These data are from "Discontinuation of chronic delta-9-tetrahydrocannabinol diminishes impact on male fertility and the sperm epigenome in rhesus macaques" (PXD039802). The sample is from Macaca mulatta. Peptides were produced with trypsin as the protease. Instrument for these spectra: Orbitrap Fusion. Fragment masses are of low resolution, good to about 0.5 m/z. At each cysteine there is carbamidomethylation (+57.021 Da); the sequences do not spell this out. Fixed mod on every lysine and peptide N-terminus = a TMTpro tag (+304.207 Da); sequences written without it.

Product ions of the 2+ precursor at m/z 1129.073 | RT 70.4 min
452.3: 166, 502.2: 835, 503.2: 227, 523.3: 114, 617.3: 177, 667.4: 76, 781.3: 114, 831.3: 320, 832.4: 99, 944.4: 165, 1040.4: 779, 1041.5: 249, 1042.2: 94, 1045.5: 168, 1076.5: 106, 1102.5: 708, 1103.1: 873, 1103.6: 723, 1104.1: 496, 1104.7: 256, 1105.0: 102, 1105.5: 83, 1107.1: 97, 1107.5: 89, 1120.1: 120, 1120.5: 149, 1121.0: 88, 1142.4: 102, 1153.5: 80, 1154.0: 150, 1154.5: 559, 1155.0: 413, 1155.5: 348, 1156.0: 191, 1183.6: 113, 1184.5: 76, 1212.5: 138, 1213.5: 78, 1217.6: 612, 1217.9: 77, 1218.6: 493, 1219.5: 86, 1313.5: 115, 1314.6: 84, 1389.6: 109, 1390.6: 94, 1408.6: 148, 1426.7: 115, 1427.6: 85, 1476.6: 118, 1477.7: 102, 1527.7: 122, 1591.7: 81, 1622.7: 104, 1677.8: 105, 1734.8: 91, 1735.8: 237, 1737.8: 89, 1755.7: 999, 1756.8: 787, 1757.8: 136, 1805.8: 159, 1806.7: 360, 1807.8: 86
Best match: FAGSNSGN[Deamidated]TATLTIDGAQAR
Certainty: 98%
Competing matches: -
Modified residues: deamidation on N8
Formula: C88[13C]7H154N26[15N]2O35
Matched intensity: 50%
Cleavages seen: 13 of 19
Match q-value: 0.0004
Identified fragments: 452.3 b1, 502.2 y5, 503.2 y5 isotope, 523.3 b2 or y10 2+, 617.3 y6, 667.4 b4, 781.3 b5, 831.3 y8, 832.4 y8 isotope, 944.4 y9, 1040.4 b8, 1041.5 b8 isotope, 1045.5 y10, 1120.1 precursor-H2O 2+, 1212.5 b10, 1213.5 b10 isotope, 1217.6 y12, 1313.5 b11, 1389.6 y14, 1390.6 y14 isotope, 1408.6 b12-H2O, 1426.7 b12, 1427.6 b12 isotope, 1476.6 y15, 1477.7 y15 isotope, 1527.7 b13, 1677.8 y17, 1734.8 y18, 1737.8 b15-H2O, 1755.7 b15, 1756.8 b15 isotope, 1805.8 y19